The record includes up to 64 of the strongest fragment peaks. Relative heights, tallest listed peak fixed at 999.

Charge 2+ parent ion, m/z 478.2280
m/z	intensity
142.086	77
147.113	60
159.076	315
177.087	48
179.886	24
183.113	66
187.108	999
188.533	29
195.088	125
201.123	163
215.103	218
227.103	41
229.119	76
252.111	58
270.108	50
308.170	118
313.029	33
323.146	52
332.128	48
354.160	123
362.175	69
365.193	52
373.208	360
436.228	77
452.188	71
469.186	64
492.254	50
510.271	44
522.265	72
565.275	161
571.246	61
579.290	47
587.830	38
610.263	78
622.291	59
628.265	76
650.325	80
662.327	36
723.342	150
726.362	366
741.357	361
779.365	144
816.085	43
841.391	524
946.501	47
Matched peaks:
m/z 177.09: y2 +GT
m/z 571.25: y6
m/z 628.27: y7 +G
m/z 741.36: y8 +L
m/z 215.10: b2 +DV
m/z 522.27: b5 +LGH
m/z 579.29: b6 +G
m/z 650.33: b7 +A
m/z 779.37: b8 +E
m/z 159.08: y2-H2O
m/z 610.26: y7-H2O
m/z 723.34: y8-H2O
m/z 362.18: y8-H2O^2
m/z 187.11: a2
m/z 195.09: int GH
m/z 252.11: int GHG
m/z 308.17: int LGH
m/z 323.15: int GHGA
m/z 365.19: int LGHG
Possible peptides:
1) DVLGHGAEGT | 0.99
Modifications: none
Chemical formula: C39H62N12O16
Calculated mass: 954.4407 Da
Precursor error: +0.8 ppm
Explained intensity: 53%
Backbone bonds with an ion: 7 of 9
Protein: Serine/threonine-protein kinase/endoribonuclease IRE1 (ERN1, O75460)
Location: 575-584
Measured neutral mass: 954.441 Da
Termini: one end was not made by the enzyme

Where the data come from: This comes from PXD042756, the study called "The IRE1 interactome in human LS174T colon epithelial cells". This sample is of Homo sapiens origin. Conditions of this sample: strain: LS174T; material: colon epithelial cell line. Protein cleavage by trypsin. The data come from Q Exactive. The software merged each recognised isotope cluster into one peak at charge 1.